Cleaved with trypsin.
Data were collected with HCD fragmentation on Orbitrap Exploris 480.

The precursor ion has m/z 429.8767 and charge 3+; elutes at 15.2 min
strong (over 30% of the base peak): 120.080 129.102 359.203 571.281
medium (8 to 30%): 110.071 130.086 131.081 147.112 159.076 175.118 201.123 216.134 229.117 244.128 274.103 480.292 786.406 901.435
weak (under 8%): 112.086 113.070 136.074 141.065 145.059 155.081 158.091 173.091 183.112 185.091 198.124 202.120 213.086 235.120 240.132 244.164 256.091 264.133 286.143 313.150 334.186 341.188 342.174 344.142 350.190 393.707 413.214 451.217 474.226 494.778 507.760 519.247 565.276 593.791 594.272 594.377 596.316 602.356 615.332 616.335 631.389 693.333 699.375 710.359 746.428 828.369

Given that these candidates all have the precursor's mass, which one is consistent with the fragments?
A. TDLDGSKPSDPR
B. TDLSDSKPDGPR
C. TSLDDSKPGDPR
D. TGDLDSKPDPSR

Final answer: D, TGDLDSKPDPSR. Matching b and y ions: 11 for A, 2 for B, 4 for C and 16 for D.

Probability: 0.99
Assignments:
- y3, 359.203
- y5, 571.281
- b2, 159.076
- y1, 175.118
- a2, 131.081
- internal SK, 216.134
- internal DL-CO, 201.123
- b3, 274.103
- internal DL, 229.117
- y7, 786.406
- y8, 901.435
- y8²⁺, 451.217
- y5²⁺, 286.143
- y11²⁺, 593.791
- y9²⁺, 507.760
- y7²⁺, 393.707
- y6, 699.375
- internal SK-H2O, 198.124
- y3-NH3, 342.174
- y3-H2O, 341.188
- y4, 474.226
- internal DLD, 344.142
- b2-H2O, 141.065
- b3-H2O, 256.091
- y1-NH3, 158.091
- y10²⁺, 565.276
- y6²⁺, 350.190
- imm R-NH3, 112.086
- internal PS, 185.091
- internal PD, 213.086